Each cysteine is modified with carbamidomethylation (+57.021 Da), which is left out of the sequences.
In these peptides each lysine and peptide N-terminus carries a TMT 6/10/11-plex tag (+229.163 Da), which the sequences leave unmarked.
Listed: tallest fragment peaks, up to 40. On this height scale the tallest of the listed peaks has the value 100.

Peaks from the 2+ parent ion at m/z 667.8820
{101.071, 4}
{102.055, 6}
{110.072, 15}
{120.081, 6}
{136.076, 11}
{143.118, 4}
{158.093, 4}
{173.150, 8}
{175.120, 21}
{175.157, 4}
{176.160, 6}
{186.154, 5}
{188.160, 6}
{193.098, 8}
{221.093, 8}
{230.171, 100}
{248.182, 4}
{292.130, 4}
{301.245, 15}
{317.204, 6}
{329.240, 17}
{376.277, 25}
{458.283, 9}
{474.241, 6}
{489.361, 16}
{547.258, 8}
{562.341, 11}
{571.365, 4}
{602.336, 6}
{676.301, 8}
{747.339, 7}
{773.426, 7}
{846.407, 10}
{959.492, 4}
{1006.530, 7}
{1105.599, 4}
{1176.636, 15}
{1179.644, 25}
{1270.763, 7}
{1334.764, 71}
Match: VSADEDLK
Assignment confidence: highly likely
Other candidates: VASDEDLK [less likely]
The evidence is split between these peptides.
Mass error: -0.0 ppm | Share of listed intensity explained: 54% | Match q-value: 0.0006 | From protein: Sorting nexin-6 (SNX6, Q9UNH7) | Neutral mass: 1333.749 Da | Residues whose order the peaks leave open: S2-D4, E5-D6
Peak labels (best match):
230.171 whole tag
1334.764 parent
376.277 y1
329.240 b1
489.361 y2
301.245 a1
846.407 b6
1006.530 y7
102.055 imm. E
602.336 b4
959.492 b7

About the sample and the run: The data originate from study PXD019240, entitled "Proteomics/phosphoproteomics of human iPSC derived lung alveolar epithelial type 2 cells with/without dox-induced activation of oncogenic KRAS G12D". The sample analysed here came from Homo sapiens. The sample: strain: iPSC line with NKX2-1 GFP and SFTPC tdTomato reporters; material: iPSC-derived alveolar epithelial type 2 cells; genotype: doxycycline-inducible KRAS G12D in AAVS1; extract: whole proteome; tmt mix: doxycycline vs vehicle. Protein cleavage by trypsin. The data come from Q Exactive HF-X. These are deconvoluted peaks, so an ion of higher charge, the precursor included, can appear at its 1+ m/z.